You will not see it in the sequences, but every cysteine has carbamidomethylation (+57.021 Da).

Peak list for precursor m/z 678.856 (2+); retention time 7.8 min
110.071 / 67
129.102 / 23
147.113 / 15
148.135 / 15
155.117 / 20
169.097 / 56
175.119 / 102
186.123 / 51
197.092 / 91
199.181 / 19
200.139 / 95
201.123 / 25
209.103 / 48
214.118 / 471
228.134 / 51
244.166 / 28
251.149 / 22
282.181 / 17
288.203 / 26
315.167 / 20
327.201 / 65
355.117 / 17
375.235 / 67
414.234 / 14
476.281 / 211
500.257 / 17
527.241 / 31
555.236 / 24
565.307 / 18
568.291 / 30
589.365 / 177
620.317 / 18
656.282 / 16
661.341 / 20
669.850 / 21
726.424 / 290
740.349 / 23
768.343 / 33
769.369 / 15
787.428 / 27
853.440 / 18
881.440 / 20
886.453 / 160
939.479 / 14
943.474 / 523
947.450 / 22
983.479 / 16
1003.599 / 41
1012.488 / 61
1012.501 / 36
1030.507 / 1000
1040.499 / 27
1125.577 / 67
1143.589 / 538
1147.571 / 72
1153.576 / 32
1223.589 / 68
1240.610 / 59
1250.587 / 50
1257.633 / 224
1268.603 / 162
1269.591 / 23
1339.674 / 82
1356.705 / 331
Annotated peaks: [(175.12, "y1 +R"), (288.20, "y2 +L"), (375.24, "y3 +S"), (476.28, "y4 +T"), (589.37, "y5 +L"), (726.42, "y6 +H"), (886.45, "y7 +C"), (943.47, "y8 +G"), (1030.51, "y9 +S"), (1143.59, "y10 +L"), (1257.63, "y11 +N"), (214.12, "b2 +VN"), (327.20, "b3 +L"), (414.23, "b4 +S"), (768.34, "b7 +GCH"), (1012.50, "y9-H2O"), (1125.58, "y10-H2O"), (1240.61, "y11-NH3"), (620.32, "y11-H2O^2"), (197.09, "b2-NH3"), (186.12, "a2"), (740.35, "a7"), (669.85, "parent-H2O^2"), (1356.71, "parent"), (200.14, "NL-CO internal"), (201.12, "LS internal"), (228.13, "NL internal"), (251.15, "HL internal"), (315.17, "NLS internal"), (355.12, "GCH internal"), (110.07, "imm. H")]
Interpretation: VNLSGCHLTSLR (prob. 0.99)
Modifications: only the fixed ones
Chemical formula: C56H97N19O18S
Monoisotopic mass: 1355.6980 Da
Share of listed intensity explained: 81%
Bonds covered: 11 of 11
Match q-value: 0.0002

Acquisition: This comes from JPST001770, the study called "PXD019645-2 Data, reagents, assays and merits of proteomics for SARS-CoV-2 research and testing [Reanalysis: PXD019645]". Enzyme: trypsin. Note that the instrument was Orbitrap Fusion Lumos.